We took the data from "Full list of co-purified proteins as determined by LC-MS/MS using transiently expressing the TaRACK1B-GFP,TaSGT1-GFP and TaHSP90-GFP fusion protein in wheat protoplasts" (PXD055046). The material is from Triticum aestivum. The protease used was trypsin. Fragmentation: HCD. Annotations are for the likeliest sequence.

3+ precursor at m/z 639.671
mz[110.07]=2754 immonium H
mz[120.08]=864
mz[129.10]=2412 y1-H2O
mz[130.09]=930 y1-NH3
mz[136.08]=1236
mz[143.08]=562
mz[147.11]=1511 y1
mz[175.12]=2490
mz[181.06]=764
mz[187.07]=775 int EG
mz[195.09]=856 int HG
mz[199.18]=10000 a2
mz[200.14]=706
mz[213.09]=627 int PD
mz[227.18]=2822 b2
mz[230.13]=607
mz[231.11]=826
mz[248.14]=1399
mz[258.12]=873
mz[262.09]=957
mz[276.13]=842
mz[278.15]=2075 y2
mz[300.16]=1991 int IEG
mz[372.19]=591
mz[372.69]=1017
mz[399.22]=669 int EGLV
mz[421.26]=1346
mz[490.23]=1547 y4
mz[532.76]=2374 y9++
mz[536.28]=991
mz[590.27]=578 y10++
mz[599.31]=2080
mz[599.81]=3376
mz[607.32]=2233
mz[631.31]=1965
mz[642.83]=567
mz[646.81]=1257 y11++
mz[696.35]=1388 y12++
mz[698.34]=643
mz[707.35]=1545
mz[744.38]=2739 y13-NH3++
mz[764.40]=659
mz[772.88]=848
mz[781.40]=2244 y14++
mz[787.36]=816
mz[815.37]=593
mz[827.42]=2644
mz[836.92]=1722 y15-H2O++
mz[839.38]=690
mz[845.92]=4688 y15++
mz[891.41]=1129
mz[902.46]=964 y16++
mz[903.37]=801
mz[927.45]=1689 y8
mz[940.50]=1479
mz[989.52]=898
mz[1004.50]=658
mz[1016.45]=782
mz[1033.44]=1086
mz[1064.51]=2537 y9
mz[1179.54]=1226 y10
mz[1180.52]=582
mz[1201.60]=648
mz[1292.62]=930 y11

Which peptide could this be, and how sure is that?
LIEGLVLDHGSRHPDMK (0.99)

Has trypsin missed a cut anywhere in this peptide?
Missed cleavage count: 1; located after R12.